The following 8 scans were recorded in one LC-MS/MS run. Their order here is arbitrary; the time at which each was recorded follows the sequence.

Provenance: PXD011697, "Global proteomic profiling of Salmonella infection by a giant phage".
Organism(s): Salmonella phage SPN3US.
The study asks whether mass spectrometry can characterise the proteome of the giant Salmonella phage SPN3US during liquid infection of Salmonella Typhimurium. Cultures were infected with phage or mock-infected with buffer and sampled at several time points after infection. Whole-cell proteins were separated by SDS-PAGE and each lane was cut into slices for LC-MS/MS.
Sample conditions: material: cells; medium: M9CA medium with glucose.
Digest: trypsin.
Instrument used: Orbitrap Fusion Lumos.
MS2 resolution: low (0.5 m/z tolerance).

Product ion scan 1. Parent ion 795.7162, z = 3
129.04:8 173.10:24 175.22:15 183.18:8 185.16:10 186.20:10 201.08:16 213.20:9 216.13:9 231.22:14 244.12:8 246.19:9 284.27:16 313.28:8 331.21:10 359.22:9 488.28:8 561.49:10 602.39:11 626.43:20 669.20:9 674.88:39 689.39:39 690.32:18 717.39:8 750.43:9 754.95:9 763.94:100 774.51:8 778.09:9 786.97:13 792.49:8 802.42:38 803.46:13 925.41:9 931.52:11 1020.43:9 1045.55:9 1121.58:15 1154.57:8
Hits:
  EALQGHSDSLTGGSNELSNELAR [99%]
Peaks accounted for: a2 at 173.10; y1 at 175.22; b2-H2O at 183.18; b2 at 201.08; y2 at 246.19; y3 at 359.22; y4 at 488.28; b11-H2O 2+ at 561.49; y5 at 602.39; y6 at 689.39; y6 iso1 at 690.32; y15 2+ at 774.51; b16 2+ at 792.49; y7 at 802.42; y7 iso1 at 803.46; b9 at 925.41; y8 at 931.52; b10-H2O at 1020.43; y9 at 1045.55; b11-H2O at 1121.58
Retention time: 65.5 min

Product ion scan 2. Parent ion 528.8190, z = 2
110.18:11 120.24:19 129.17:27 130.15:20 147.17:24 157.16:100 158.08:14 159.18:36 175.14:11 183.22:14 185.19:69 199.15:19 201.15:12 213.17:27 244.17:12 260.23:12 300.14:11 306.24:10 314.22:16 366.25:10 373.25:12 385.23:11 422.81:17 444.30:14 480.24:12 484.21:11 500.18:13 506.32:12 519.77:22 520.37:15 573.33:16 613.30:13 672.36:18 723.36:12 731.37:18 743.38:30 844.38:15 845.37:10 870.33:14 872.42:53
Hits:
  AIEAVEALIK [99%]
Peaks accounted for: y1-H2O at 129.17; y1 at 147.17; a2 at 157.16; b2 at 185.19; y2 at 260.23; b3 at 314.22; y3 at 373.25; b4 at 385.23; y4 at 444.30; b5 at 484.21; prec-H2O 2+ at 519.77; y5 at 573.33; b6 at 613.30; y6 at 672.36; y7 at 743.38; y8 at 872.42
Retention time: 62.4 min

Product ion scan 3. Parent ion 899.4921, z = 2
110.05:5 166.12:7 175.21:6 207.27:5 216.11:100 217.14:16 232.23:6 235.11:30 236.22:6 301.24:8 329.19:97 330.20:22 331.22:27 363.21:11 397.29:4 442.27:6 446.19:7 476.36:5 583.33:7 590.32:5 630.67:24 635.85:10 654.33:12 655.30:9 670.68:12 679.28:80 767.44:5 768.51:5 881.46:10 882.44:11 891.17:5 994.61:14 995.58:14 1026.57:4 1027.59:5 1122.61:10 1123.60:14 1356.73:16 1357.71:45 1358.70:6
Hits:
  TNLIPHQLNIAHDVGR [99%]
Peaks accounted for: immonium H at 110.05; y1 at 175.21; b2 at 216.11; y2 at 232.23; a3 at 301.24; b3 at 329.19; y3 at 331.22; b4 at 442.27; y4 at 446.19; y5 at 583.33; y11 2+ at 630.67; y6 at 654.33; y12 2+ at 679.28; y7 at 767.44; y8 at 881.46; y9 at 994.61; y10 at 1122.61; y12 at 1356.73
Retention time: 63.1 min

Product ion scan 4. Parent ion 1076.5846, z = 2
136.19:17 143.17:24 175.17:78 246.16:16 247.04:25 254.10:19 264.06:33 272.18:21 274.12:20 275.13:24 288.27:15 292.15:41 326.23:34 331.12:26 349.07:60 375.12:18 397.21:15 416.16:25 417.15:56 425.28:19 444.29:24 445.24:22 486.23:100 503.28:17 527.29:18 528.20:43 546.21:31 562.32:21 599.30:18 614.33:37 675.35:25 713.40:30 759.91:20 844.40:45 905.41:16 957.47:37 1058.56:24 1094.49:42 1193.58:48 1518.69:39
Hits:
  QYGITAPIDVHLMVKPVDR [99%]
Peaks accounted for: immonium Y at 136.19; y1 at 175.17; a2 at 264.06; b2-H2O at 274.12; b2-NH3 at 275.13; b2 at 292.15; b3-H2O at 331.12; b3 at 349.07; b4-H2O at 444.29; y4 at 486.23; b5-NH3 at 546.21; y5 at 614.33; y6 at 713.40; y13 2+ at 759.91; y7 or b8 at 844.40; y8 at 957.47; b10 at 1058.56; y9 at 1094.49; y10 at 1193.58; y13 at 1518.69
Retention time: 69.7 min

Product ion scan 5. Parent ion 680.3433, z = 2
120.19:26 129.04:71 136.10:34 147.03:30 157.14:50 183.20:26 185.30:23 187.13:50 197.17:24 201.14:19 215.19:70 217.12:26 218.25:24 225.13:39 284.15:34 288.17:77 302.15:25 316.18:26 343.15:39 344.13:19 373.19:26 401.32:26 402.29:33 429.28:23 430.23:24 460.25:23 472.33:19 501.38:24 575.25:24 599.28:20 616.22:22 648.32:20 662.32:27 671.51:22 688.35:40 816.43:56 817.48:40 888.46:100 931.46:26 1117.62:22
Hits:
  GVTDVAEIDGDLR [99%]
Peaks accounted for: a2 at 129.04; b2 at 157.14; y2 at 288.17; b4 at 373.19; y4 at 460.25; b5 at 472.33; y5 at 575.25; prec-H2O 2+ at 671.51; y6 at 688.35; y8 at 888.46
Retention time: 66.9 min

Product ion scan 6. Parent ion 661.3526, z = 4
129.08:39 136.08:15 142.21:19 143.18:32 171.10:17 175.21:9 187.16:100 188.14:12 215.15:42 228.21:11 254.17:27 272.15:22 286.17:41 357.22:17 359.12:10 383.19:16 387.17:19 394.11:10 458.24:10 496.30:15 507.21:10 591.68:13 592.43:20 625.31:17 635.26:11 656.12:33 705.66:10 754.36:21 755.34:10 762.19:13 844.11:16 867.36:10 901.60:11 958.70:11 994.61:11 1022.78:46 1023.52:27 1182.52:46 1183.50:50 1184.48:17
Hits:
  ITGLDVGADDYLVKPFALEELHAR [99%]
Peaks accounted for: immonium Y at 136.08; y1 at 175.21; a2 at 187.16; b2 at 215.15; y2-H2O at 228.21; b3-H2O at 254.17; b3 at 272.15; a4 at 357.22; y3 at 383.19; y4 at 496.30; y5 at 625.31; y12 2+ at 705.66; y6 at 754.36; y6 iso1 at 755.34; y13 2+ at 762.19; y7 at 867.36; y16 2+ at 958.70; y18 2+ at 1022.78; y10 at 1182.52
Retention time: 86.5 min

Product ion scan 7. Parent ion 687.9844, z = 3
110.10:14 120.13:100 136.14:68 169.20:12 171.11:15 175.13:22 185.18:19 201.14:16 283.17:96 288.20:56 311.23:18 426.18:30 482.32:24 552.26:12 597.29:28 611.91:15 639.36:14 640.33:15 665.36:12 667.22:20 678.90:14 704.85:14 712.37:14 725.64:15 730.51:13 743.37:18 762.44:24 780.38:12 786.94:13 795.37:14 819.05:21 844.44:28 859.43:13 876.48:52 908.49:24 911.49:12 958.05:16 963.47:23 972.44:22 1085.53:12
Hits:
  FYDIDEGHILM[Oxidation]DGHDLR [99%]
Peaks accounted for: immonium H at 110.10; immonium F at 120.13; immonium Y at 136.14; y1 at 175.13; a2 at 283.17; y2 at 288.20; b2 at 311.23; b3 at 426.18; y5 at 597.29; y10 2+ at 611.91; y16 3+ at 639.36; y11 2+ at 640.33; y12 2+ at 704.85; y6 at 712.37; y13 2+ at 762.44; y14 2+ at 819.05; y7 at 859.43; y15 2+ at 876.48; y16 2+ at 958.05; y8 at 972.44; y9 at 1085.53
Retention time: 72.3 min

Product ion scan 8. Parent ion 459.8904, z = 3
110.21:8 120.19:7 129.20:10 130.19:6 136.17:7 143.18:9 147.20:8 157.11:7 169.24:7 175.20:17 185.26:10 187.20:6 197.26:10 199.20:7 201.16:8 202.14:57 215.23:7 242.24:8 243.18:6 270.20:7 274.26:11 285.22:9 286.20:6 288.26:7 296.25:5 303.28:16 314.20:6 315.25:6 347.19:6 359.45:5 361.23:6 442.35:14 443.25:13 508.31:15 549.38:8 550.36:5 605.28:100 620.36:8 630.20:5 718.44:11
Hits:
  HFDTEQANFLR [99%]
Peaks accounted for: immonium H at 110.21; immonium F at 120.19; b2 2+ at 143.18; y1 at 175.20; y2-H2O at 270.20; b2 at 285.22; y2 at 288.26; y4 at 549.38; y5 at 620.36; b5 at 630.20
Retention time: 54.6 min